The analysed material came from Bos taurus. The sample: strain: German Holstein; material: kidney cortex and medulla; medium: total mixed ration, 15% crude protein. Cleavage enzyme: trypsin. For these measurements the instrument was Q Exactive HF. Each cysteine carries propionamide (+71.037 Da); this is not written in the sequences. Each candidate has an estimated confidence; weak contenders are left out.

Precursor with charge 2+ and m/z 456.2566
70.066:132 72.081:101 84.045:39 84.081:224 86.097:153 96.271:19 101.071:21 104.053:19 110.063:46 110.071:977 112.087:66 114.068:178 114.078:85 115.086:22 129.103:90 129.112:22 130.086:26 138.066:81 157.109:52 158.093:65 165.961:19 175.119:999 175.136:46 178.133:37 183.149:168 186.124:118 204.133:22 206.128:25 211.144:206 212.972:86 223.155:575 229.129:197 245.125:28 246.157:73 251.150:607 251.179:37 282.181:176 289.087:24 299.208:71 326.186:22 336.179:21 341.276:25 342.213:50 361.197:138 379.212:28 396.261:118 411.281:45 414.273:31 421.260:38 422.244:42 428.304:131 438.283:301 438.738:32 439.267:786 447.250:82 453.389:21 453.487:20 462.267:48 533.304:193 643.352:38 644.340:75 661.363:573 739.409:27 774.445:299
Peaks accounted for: 175.119 = y1 | 462.267 = y4 | 533.304 = y5 | 661.363 = y6 | 774.445 = y7 | 251.150 = b2 | 379.212 = b3 | 157.109 = y1-H2O | 158.093 = y1-NH3 | 245.125 = y2-NH3 | 643.352 = y6-H2O | 644.340 = y6-NH3 | 361.197 = b3-H2O | 223.155 = a2 | 447.250 = precursor-H2O 2+ | 84.045 = immonium Q-NH3 | 86.097 = immonium L/I | 101.071 = immonium Q | 110.071 = immonium H | 112.087 = immonium R-NH3 | 129.112 = immonium R
Rank 1: HLQASLSR
How sure: very strong, 99%
Theoretical neutral mass: 910.4985 Da
Precursor mass error: +0.2 ppm
Backbone bonds with an ion: 5 of 7
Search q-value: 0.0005
Protein match: Hydroxyproline dehydrogenase (PRODH2, A6QQ74)
Measured neutral mass: 910.499 Da
Order not fixed by the main ion series: S5-S7